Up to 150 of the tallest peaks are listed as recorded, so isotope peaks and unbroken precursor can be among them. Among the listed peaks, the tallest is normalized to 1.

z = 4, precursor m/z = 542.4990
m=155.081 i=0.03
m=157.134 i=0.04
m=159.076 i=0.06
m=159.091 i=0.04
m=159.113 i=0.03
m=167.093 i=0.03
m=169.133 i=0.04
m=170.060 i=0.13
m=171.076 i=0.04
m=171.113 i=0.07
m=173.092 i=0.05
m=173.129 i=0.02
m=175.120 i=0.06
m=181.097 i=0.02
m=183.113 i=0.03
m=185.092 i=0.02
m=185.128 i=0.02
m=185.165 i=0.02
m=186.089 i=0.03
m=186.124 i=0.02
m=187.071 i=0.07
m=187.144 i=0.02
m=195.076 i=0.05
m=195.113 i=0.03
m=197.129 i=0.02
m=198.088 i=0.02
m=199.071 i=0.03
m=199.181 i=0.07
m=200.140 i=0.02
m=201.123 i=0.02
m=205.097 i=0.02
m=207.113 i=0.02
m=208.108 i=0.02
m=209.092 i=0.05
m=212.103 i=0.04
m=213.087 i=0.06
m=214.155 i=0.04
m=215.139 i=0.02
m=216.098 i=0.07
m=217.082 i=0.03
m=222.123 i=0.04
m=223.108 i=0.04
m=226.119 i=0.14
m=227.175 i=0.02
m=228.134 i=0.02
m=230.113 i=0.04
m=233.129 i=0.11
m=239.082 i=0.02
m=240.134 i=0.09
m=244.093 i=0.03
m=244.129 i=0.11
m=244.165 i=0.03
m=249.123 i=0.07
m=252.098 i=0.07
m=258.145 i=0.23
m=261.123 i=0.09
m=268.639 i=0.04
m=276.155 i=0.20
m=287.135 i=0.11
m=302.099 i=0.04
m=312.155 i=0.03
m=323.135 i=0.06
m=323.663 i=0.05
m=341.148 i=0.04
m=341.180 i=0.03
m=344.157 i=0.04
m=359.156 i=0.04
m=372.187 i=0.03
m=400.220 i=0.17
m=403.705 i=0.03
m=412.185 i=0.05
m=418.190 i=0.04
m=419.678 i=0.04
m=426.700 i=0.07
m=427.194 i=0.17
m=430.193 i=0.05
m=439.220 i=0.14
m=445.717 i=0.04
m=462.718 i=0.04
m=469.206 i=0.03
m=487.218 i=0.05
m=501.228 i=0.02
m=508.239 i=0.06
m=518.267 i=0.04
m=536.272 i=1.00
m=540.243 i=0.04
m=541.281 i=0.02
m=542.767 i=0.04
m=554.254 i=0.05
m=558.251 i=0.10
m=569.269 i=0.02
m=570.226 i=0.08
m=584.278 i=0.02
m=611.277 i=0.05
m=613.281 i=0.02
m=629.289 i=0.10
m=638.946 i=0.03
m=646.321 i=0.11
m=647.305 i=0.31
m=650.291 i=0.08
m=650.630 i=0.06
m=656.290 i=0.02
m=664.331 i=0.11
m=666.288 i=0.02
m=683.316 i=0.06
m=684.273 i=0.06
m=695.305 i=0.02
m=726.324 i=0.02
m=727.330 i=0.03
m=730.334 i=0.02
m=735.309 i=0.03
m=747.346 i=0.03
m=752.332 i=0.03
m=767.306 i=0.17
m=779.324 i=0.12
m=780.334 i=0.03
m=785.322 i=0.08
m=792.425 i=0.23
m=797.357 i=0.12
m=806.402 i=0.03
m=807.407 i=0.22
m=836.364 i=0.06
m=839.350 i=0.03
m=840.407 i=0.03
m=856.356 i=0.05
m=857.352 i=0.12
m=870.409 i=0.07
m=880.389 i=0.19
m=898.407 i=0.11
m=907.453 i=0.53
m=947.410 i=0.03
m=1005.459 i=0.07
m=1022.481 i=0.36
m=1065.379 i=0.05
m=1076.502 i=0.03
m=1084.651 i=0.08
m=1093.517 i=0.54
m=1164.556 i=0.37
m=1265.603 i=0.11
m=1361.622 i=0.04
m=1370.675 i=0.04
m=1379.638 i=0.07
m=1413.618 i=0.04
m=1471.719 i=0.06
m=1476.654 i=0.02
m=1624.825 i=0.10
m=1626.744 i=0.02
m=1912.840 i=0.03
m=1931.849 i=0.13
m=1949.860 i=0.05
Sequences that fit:
  (cam)-LGEMWNNTAADDKQPYEK, 35%
  LGEM(cam)WNNTAADDKQPYEK, 25%
  LGE(cam)MWNNTAADDKQPYEK, 10%
The doubt is over which residue is modified.
Fragment assignments under the best match:
155.081,int TA-H2O
159.076,int GE-CO
159.091,imm. W
171.113,b1
173.092,int TA
187.071,int GE
198.088,int NT-H2O
200.140,a2
216.098,int NT
226.119,int QP
228.134,b2
233.129,int PY-CO
244.129,int DK
258.145,y2-H2O
261.123,int PY
268.639,y4(2+)
276.155,y2
287.135,int NTA
302.099,int ADD
323.663,y5-H2O(2+)
359.156,int DDK
372.187,int DKQ
430.193,int ADDK
439.220,y3
445.717,y7-NH3(2+)
487.218,int DDKQ
536.272,y4
646.321,y5-H2O
647.305,y5-NH3
656.290,b5-H2O
664.331,y5
747.346,y13(2+)
752.332,b13(2+)
792.425,y6
907.453,y7
1005.459,y8-NH3
1022.481,y8
1093.517,y9
1164.556,y10
1265.603,y11
1379.638,y12
1476.654,y13-NH3

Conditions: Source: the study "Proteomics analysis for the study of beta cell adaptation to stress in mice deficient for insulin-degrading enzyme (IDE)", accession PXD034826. The sample comes from Mus musculus. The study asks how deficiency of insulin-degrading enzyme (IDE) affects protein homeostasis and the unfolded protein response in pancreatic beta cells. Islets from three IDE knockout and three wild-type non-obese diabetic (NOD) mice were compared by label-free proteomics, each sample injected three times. Recorded for this sample: strain: NOD; material: pancreatic islets. Enzyme used for proteolysis: trypsin. Mass spectrometer: timsTOF. The peak lists were processed by MaxQuant, which moves fragments of known charge to their 1+ m/z.